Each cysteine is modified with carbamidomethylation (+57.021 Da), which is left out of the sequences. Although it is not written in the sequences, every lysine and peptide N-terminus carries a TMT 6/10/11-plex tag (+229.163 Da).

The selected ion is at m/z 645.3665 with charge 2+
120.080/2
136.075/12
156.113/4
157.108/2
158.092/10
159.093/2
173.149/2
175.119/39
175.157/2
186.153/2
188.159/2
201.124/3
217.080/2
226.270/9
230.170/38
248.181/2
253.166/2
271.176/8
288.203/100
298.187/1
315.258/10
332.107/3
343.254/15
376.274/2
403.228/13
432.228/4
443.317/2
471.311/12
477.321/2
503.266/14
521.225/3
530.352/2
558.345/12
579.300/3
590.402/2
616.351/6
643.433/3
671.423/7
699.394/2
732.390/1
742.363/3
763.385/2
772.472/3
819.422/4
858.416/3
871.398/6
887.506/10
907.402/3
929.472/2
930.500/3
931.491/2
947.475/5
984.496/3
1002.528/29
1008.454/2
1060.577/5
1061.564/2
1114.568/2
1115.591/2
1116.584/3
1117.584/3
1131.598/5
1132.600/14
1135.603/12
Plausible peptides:
  LQSLTDDLR 99%
Mods: only the fixed ones
Theoretical neutral mass: 1288.7190 Da
Backbone bonds with an ion: 8 of 8
From protein: Leucine-rich repeat-containing protein 40 (LRRC40, Q9H9A6)
Location: 94-102
Species: Homo sapiens
Observed mass: 1288.718 Da
Order not shown by the fragments: none
Ion assignments: 157.11 (y1-H2O), 158.09 (y1-NH3), 175.12 (y1), 201.12 (int(SL)), 217.08 (int(TD)), 230.17 (whole tag), 271.18 (y2-NH3), 288.20 (y2), 315.26 (a1), 332.11 (int(TDD)), 343.25 (b1), 403.23 (y3), 443.32 (a2), 471.31 (b2), 530.35 (a3), 558.35 (b3), 643.43 (a4), 671.42 (b4), 732.39 (y6), 772.47 (b5), 819.42 (y7), 887.51 (b6), 929.47 (y8-H2O), 947.48 (y8), 1002.53 (b7)

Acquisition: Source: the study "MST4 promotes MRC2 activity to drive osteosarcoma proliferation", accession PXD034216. The origin of the sample is Homo sapiens. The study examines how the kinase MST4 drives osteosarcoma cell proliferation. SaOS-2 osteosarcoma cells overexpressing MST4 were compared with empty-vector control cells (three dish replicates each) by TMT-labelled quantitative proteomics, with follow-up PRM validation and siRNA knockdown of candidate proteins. Conditions of this sample: strain: SaOS-2; material: osteosarcoma cells; tmt mix: MST4 overexpression and empty vector control, three replicates each. The protein sample was treated with trypsin for digestion. Mass spectrometer: Orbitrap Fusion. Fragmentation method: HCD.